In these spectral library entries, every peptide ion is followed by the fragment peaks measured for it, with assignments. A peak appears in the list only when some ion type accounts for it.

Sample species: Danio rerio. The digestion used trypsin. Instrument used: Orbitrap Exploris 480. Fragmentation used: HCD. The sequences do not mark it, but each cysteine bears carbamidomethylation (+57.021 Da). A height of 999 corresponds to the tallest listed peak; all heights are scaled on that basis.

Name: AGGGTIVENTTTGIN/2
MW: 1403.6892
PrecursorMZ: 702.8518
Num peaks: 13
133.06 999 y1
229.12 224 y2-NH3
246.15 94 y2
286.14 76 y3-NH3
326.15 225 b5-H2O
344.16 140 b5
429.25 126 a6
439.23 294 b6-H2O
457.24 144 b6
556.31 97 b7
667.33 76 b8-H2O
685.35 99 b8
1141.55 116 b13-H2O
Reliability: 99%